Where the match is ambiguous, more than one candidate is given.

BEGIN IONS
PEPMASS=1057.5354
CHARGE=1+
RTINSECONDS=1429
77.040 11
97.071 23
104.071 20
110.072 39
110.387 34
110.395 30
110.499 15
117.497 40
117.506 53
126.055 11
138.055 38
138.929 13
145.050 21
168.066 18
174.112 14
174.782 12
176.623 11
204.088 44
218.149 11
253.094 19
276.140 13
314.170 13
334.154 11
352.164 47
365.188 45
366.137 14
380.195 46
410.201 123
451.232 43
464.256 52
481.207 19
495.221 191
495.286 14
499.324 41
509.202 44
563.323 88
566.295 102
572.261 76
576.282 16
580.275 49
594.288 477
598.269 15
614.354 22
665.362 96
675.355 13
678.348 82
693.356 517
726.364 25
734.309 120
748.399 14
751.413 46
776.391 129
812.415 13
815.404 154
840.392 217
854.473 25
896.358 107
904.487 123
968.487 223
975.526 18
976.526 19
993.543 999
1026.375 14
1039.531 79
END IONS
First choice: IEHDVVM[Oxidation]KA [0.99]
Chemical formula: C45H76N12O15S
Calculated mass: 1056.5274 Da
Error: +0.7 ppm
Explained intensity: 78%
Bond coverage: 7 of 8
Protein match: Leydig cell tumor 10 kDa protein homolog (C19orf53, Q9UNZ5)
Position in protein: 61-69
Taxon: Homo sapiens
Peak annotations: y2 at 218.149, y3 at 365.188, y4 at 464.256, y5 at 563.323, y6 at 678.348, y7 at 815.404, b3 at 380.195, b4 at 495.221, b5 at 594.288, b6 at 693.356, b7 at 840.392, b8 at 968.487, y5-64 at 499.324, y6-64 at 614.354, y7-64 at 751.413, b5-18 at 576.282, b7-64 at 776.391, b8-64 at 904.487, a5 at 566.295, a6 at 665.362, parent-64 at 993.543, parent-18 at 1039.531, int HD at 253.094, int M[Oxidation]K at 276.140, int DVV at 314.170, int HDV at 352.164, int HDVV at 451.232, int EHDV at 481.207, immonium H at 110.072

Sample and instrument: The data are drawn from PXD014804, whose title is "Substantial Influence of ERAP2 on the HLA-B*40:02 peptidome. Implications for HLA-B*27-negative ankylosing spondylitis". The sample analysed here came from Homo sapiens. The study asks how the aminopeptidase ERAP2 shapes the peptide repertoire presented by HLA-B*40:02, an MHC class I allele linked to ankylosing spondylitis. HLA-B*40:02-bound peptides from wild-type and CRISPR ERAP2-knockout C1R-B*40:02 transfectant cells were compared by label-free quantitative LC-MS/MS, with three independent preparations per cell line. Sample conditions: strain: HMy2.C1R transfected with HLA-B*40:02; material: B lymphoblastoid cells; extract: HLA class I-bound peptides (W6/32 immunoaffinity, acid elution). Take into account that no protease digestion was applied to these peptides. The peptide ions were fragmented by HCD; the mass spectrometer was Q Exactive.